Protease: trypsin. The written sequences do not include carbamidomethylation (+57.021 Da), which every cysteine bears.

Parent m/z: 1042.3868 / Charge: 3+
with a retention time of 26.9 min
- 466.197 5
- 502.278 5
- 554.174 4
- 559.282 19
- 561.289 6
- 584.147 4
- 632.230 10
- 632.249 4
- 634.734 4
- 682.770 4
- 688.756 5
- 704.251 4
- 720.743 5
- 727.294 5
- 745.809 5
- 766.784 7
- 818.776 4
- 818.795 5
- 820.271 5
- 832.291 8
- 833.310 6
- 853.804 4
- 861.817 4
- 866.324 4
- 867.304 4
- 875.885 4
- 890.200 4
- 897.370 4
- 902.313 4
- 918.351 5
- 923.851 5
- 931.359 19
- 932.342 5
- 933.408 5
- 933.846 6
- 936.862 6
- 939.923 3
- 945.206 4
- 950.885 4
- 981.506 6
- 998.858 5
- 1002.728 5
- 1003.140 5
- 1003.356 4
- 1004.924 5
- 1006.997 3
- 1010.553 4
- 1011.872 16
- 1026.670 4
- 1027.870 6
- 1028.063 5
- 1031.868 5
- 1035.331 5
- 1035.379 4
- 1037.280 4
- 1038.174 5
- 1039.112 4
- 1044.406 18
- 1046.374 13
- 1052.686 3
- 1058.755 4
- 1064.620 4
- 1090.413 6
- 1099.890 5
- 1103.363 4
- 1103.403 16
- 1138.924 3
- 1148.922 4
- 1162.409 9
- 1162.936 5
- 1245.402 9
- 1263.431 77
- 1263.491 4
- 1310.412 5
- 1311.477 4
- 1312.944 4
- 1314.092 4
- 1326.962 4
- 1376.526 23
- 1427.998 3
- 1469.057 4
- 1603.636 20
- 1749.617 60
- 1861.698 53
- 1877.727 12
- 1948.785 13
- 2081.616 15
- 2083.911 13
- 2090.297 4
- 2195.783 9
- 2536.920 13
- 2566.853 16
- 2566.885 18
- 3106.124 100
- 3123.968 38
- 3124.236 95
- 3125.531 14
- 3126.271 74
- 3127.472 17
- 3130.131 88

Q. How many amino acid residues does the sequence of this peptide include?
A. Residues: 27.

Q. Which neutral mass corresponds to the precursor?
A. Using (m/z − 1.00728) × 3, the mass is 3124.139 Da.

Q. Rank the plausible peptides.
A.
  DKDDDGGEDDDANCNLICGDEY[Phospho]GPETR [0.99]

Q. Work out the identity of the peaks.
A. {"1263.431": "y10", "1749.617": "b16", "1376.526": "y11", "1603.636": "y13", "559.282": "y5", "931.359": "y7", "2566.853": "b22", "1103.403": "y9", "1011.872": "b18^2", "1046.374": "y8", "2536.920": "y22", "1948.785": "y16", "1877.727": "y15", "632.230": "y10^2", "1162.409": "b21^2", "1245.402": "y10-H2O", "832.291": "b8", "1031.868": "b19-NH3^2", "688.756": "y11^2", "818.776": "b15^2", "1003.356": "b18-NH3^2", "1138.924": "y19-NH3^2"}

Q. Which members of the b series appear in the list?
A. b8, b15, b16, b18, b21 and b22.

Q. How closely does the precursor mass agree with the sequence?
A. Calc. m/z 1042.3800, error +6.5 ppm.

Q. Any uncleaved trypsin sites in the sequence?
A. 1 left uncut: after K2.

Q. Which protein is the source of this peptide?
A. ATP-dependent RNA helicase A (DHX9, Q08211), residues 595 to 621.